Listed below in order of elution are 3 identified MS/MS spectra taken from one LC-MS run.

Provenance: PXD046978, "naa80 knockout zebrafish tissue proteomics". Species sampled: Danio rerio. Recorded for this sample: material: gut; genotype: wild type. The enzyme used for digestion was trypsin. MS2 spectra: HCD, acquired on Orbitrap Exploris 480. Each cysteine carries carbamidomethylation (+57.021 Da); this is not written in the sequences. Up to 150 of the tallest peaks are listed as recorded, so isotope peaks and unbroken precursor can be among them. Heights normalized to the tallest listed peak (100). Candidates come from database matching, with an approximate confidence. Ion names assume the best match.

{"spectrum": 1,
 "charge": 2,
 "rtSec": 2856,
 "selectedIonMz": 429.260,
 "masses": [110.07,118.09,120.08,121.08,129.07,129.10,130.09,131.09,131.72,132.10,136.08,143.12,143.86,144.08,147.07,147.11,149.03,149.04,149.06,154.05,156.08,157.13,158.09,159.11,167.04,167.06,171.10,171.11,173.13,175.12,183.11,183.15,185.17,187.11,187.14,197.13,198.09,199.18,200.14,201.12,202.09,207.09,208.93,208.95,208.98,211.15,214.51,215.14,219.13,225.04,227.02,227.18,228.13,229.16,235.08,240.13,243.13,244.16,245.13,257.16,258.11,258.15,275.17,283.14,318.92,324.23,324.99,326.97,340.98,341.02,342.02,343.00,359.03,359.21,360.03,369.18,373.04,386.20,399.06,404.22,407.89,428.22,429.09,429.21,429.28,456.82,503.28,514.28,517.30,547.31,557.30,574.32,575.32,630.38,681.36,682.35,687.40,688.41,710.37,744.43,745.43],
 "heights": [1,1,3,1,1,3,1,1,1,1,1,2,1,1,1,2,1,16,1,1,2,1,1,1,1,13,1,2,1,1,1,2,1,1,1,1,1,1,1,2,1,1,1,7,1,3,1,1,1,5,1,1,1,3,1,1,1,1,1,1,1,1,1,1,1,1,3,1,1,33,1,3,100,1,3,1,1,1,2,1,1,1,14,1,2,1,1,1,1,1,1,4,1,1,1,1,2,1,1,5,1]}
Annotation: 147.11 (y1 +K); 275.17 (y2 +Q); 404.22 (y3 +E); 517.30 (y4 +L); 574.32 (y5 +G); 687.40 (y6 +I); 744.43 (y7 +G); 171.11 (b2 +LG); 129.10 (y1-H2O); 130.09 (y1-NH3); 257.16 (y2-H2O); 258.15 (y2-NH3); 386.20 (y3-H2O); 557.30 (y5-NH3); 143.12 (a2); 575.32 (y5 isotope); 688.41 (y6 isotope); 745.43 (y7 isotope)
Putative IDs:
1. LGIGLEQK - 0.90
Termini: one end was not made by the enzyme
Order not fixed by the main ion series: none

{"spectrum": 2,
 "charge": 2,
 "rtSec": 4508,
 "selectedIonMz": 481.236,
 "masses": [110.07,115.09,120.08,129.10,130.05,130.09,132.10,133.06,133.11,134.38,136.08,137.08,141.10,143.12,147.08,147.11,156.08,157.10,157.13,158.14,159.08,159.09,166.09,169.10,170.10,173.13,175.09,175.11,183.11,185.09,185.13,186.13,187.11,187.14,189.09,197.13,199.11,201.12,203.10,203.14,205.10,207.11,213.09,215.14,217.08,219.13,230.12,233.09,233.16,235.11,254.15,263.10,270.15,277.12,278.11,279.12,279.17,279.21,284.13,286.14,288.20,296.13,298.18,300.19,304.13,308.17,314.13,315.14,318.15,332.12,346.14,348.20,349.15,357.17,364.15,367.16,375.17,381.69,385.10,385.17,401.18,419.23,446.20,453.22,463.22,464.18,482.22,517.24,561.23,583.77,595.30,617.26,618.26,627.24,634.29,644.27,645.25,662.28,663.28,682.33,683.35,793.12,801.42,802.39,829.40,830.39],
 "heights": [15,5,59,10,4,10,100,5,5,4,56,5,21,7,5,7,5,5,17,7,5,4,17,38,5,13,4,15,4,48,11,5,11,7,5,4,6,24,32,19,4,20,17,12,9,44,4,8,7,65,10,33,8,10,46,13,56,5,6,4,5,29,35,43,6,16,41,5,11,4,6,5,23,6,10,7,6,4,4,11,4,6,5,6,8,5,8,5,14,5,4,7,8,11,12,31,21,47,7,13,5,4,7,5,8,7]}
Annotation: 132.10 (y1 +L); 203.14 (y2 +A); 300.19 (y3 +P); 278.11 (b2 +YN); 349.15 (b3 +A); 446.20 (b4 +P); 561.23 (b5 +D); 662.28 (b6 +T); 185.13 (y2-H2O); 595.30 (y6-H2O); 332.12 (b3-NH3); 644.27 (b6-H2O); 645.25 (b6-NH3); 634.29 (a6); 270.15 (int(TPA)); 284.13 (int(APD)); 296.13 (int(PDT-H2O)); 314.13 (int(PDT)); 385.17 (int(APDT)); 136.08 (Imm-Y); 133.11 (y1 isotope); 137.08 (Imm-Y isotope); 315.14 (int(PDT) isotope); 663.28 (b6 isotope)
Putative IDs:
1. YNAPDTPAL - 0.99
Termini: one end was not made by the enzyme
Order not fixed by the main ion series: Y1-N2

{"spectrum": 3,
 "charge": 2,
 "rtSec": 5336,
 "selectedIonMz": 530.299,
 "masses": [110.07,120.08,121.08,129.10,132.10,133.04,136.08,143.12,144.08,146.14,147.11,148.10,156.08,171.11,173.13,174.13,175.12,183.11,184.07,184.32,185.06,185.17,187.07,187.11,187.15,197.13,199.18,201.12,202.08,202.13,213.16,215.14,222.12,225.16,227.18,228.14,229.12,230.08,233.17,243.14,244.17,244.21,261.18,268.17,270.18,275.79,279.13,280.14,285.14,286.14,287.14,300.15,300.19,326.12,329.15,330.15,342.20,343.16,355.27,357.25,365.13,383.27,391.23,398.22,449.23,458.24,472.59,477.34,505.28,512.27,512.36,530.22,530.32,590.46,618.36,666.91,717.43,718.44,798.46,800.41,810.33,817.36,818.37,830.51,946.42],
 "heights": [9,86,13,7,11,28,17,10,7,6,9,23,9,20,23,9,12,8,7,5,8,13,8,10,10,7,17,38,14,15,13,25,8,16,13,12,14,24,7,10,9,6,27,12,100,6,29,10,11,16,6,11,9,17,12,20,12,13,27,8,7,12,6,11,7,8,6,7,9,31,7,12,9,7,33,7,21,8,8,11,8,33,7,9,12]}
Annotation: 147.11 (y1 +K); 505.28 (y4 +NMI); 618.36 (y5 +I); 717.43 (y6 +V); 830.51 (y7 +L); 230.08 (b2 +ND); 343.16 (b3 +L); 800.41 (b7); 129.10 (y1-H2O); 202.08 (a2)
Putative IDs:
1. NDLVINMIK - 0.85
Termini: one end was not made by the enzyme
Order not fixed by the main ion series: N1-D2, N6-M7